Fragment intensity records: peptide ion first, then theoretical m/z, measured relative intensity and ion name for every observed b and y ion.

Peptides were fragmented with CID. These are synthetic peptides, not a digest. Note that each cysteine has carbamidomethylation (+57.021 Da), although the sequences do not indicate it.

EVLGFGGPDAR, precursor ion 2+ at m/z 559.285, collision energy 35
175.119 2 y1
229.118 9 b2
246.156 10 y2
258.132 1 y5++
286.643 1 y6++
342.202 4 b3
360.177 2 y7++
361.183 1 y3
388.688 2 y8++
399.224 3 b4
445.230 47 y9++
458.236 12 y4
494.764 1 y10++
515.257 22 y5
546.292 17 b5
572.279 100 y6
603.314 5 b6
660.335 3 b7
719.347 16 y7
757.388 1 b8
776.369 36 y8
872.415 9 b9
889.453 18 y9
943.452 1 b10
988.521 1 y10

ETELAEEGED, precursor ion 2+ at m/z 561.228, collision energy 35
231.098 1 b2
263.087 2 y2
320.109 8 y3
360.140 1 b3
449.151 76 y4
473.224 14 b4
544.261 74 b5
578.194 56 y5
649.231 17 y6
673.304 100 b6
762.315 4 y7
802.346 22 b7
859.368 3 b8
891.358 1 y8
988.411 27 b9
992.405 1 y9

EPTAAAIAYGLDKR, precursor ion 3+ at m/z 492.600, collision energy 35
152.111 1 y2++
175.119 2 y1
227.103 3 b2
266.166 1 y4++
294.677 1 y5++
303.214 6 y2
328.150 1 b3
376.208 4 y6++
399.187 1 b4
411.727 21 y7++
468.269 19 y8++
470.225 10 b5
503.788 86 y9++
531.325 2 y4
539.306 100 y10++
541.262 2 b6
574.825 29 y11++
588.346 2 y5
625.349 91 y12++
651.340 2 b13++
654.346 2 b7
673.875 2 y13++
725.383 6 b8
751.410 1 y6
822.447 1 y7
888.446 1 b9
1173.579 1 b12

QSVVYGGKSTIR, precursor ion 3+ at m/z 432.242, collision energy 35
175.119 2 y1
216.098 1 b2
238.645 1 y4++
288.203 1 y2
302.692 1 y5++
315.166 1 b3
331.203 2 y6++
359.714 43 y7++
389.251 2 y3
410.222 4 b8++
414.235 5 b4
441.246 100 y8++
453.738 1 b9++
476.283 4 y4
490.780 44 y9++
504.261 1 b10++
540.314 12 y10++
577.298 1 b5
583.830 4 y11++
604.378 1 y5
634.320 1 b6
661.399 1 y6
691.341 1 b7
718.421 1 y7
881.484 1 y8
1007.516 1 b10

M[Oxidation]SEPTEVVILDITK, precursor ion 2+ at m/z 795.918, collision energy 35
235.075 7 b2
248.160 1 y2
361.245 4 y3
364.117 27 b3
401.258 1 y7++
461.170 1 b4
476.271 12 y4
515.313 1 y9++
562.218 2 b5
565.837 1 y10++
589.356 13 y5
614.363 6 y11++
678.885 5 y12++
691.260 8 b6
702.440 19 y6
722.401 1 y13++
790.329 1 b7
801.508 6 y7
889.397 8 b8
900.576 11 y8
1002.481 9 b9
1029.619 5 y9
1115.565 9 b10
1130.667 2 y10
1227.719 100 y11
1230.592 5 b11
1343.676 3 b12
1356.762 6 y12
1443.794 1 y13
1444.724 3 b13

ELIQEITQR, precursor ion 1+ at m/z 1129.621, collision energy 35
356.218 2 b3
404.225 7 y3
484.277 10 b4
517.309 62 y4
613.319 26 b5
646.352 8 y5
726.403 11 b6
774.410 8 y6
827.451 5 b7
887.495 14 y7
955.509 3 b8
1000.579 100 y8

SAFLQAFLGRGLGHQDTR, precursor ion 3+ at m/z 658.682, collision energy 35
196.100 1 y3++
260.130 1 y4++
276.167 30 y2
306.145 7 b3
328.659 1 y5++
357.170 1 y6++
391.194 2 y3
413.712 1 y7++
419.229 3 b4
442.223 1 y8++
519.252 2 y4
520.273 2 y9++
546.303 2 b10++
547.287 2 b5
548.784 9 y10++
605.326 4 y11++
618.325 2 b6
631.356 9 b12++
678.860 16 y12++
713.333 6 y6
714.379 28 y13++
728.396 2 b14++
765.393 1 b7
778.408 33 y14++
792.426 2 b15++
826.417 1 y7
834.950 22 y15++
849.939 100 b16++
878.477 2 b8
883.438 3 y8
900.463 2 b17++
908.484 18 y16++
935.499 1 b9
1039.539 1 y9
1091.600 1 b10
1148.621 1 b11
1209.645 1 y11
1261.705 1 b12
1318.727 1 b13

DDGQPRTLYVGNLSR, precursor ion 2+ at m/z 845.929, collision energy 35
262.151 1 y2
288.083 1 b3
375.235 1 y3
416.141 1 b4
442.217 1 b8++
461.261 1 y8++
489.278 1 y4
511.785 1 y9++
513.194 1 b5
523.749 1 b9++
546.299 3 y5
573.283 1 b10++
589.836 1 y10++
601.794 1 b11++
638.362 6 y11++
645.368 3 y6
658.815 1 b12++
669.295 1 b6
702.391 1 y12++
715.357 1 b13++
730.902 100 y13++
758.873 1 b14++
770.343 1 b7
788.416 54 y14++
808.431 3 y7
883.427 1 b8
921.515 3 y8
1022.563 5 y9
1046.490 2 b9
1145.559 2 b10
1178.664 1 y10
1202.580 1 b11
1275.717 1 y11
1316.623 1 b12
1403.775 1 y12
1429.707 1 b13
1516.739 2 b14

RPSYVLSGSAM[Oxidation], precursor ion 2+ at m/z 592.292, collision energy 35
166.053 1 y1
237.090 21 y2
254.161 8 b2
324.122 8 y3
341.193 2 b3
358.708 1 b6++
381.144 18 y4
402.224 1 b7++
430.735 1 b8++
468.176 65 y5
474.251 3 b9++
504.257 16 b4
509.769 11 b10++
581.260 33 y6
603.325 45 b5
680.328 11 y7
716.409 100 b6
803.441 55 b7
843.392 2 y8
860.462 19 b8
930.424 7 y9
947.495 42 b9
1018.532 98 b10
1027.476 1 y10

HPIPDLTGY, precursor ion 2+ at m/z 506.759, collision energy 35
182.081 48 y1
223.132 1 b4++
235.119 9 b2
239.103 60 y2
337.187 1 b6++
340.150 22 y3
348.203 19 b3
387.711 4 b7++
416.222 11 b8++
445.256 1 b4
453.234 4 y4
560.283 4 b5
568.261 1 y5
665.314 21 y6
673.367 32 b6
774.414 100 b7
778.398 6 y7
831.436 89 b8
875.451 1 y8

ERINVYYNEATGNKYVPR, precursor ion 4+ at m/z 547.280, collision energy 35
175.119 1 y1
186.124 1 y3++
200.121 1 b3++
221.471 1 y5+++
257.143 1 b4++
259.485 1 y6+++
267.655 1 y4++
272.172 3 y2
278.492 1 y7+++
286.151 1 b2
306.677 5 b5++
312.175 1 y8+++
371.240 2 y3
388.724 21 y6++
399.235 1 b3
417.235 11 y7++
467.759 4 y8++
513.278 8 b4
534.303 3 y4
551.606 1 b14+++
558.614 3 y14+++
591.283 12 b9++
596.629 2 y15+++
612.346 39 b5
624.820 55 y11++
634.323 1 y16+++
662.398 1 y5
671.334 1 b17+++
677.325 2 b11++
686.357 1 y17+++
706.352 100 y12++
762.857 1 b13++
775.410 13 b6
776.441 5 y6
787.884 31 y13++
826.905 2 b14++
833.463 1 y7
837.418 1 y14++
894.439 1 y15++
908.437 2 b15++
934.510 1 y8
938.473 3 b7
957.971 1 b16++
1005.548 1 y9
1006.497 1 b17++
1052.516 1 b8
1181.559 1 b9

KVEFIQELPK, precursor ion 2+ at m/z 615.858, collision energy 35
228.171 7 b2
244.166 41 y2
309.186 1 b5++
357.213 28 b3
357.250 28 y3
364.221 1 y6++
373.216 1 b6++
437.737 2 b7++
437.755 2 y7++
486.292 9 y4
494.279 1 b8++
502.277 1 y8++
504.282 5 b4
542.805 1 b9++
551.811 1 y9++
727.435 24 y6
745.424 5 b6
874.467 68 b7
874.503 68 y7
987.551 78 b8
1003.546 100 y8
1084.604 1 b9
1102.614 73 y9